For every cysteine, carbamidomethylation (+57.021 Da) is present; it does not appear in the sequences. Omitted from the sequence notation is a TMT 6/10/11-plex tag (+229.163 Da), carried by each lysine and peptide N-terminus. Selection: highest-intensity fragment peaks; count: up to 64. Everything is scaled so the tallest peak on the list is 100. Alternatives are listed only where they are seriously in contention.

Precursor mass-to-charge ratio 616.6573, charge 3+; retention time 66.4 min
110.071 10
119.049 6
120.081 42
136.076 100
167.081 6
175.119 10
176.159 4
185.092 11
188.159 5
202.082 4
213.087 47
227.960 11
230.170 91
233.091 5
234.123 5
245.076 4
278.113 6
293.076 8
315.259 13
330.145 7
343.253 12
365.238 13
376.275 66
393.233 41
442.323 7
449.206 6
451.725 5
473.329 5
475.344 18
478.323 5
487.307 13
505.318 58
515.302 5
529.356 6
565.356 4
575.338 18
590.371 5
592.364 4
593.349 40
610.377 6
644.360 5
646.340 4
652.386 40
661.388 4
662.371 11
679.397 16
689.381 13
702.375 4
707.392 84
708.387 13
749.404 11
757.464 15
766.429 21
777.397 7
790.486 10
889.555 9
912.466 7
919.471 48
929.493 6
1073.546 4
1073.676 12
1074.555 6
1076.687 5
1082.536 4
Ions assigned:
mz,ion
376.275,y1 +K
505.318,y2 +E
652.386,y3 +F
766.429,y4 +N
929.493,y5 +Y
393.233,b1 +Y
593.349,b3 +LS
707.392,b4 +N
919.471,b6 +PD
1082.536,b7 +Y
487.307,y2-H2O
749.404,y4-NH3
912.466,y5-NH3
575.338,b3-H2O
689.381,b4-H2O
365.238,a1
478.323,a2
565.356,a3
679.397,a4
185.092,PD-CO internal
202.082,SN internal
213.087,PD internal
278.113,YN internal
120.081,imm F
136.076,imm Y
230.170,tag ion
Call: YLSNPDYNFEK
Estimated confidence: 99%
Competing matches: nothing close
Formula: C80[13C]8H128N16[15N]2O25 | Intensity explained: 74% | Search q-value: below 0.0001 | Protein: Dynein heavy chain, cytoplasmic (Dhc64C, P37276) | Protein positions: 3357-3367 | Organism: Drosophila melanogaster | Observed mass: 1846.950 Da

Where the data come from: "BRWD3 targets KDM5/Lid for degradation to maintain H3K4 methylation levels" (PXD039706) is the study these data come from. The analysed material came from Drosophila melanogaster. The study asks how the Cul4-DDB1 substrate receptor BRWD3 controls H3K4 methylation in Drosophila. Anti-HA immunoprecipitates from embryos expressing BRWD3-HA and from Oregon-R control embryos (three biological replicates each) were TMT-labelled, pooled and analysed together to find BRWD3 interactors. The sample: material: embryos; time: 18-24 h after egg laying; extract: anti-HA immunoprecipitation; mixed conditions: BRWD3-HA IP and Oregon-R control IP, 3 replicates each. Enzyme used for proteolysis: trypsin. Acquisition details: instrument Orbitrap Fusion, fragmentation HCD.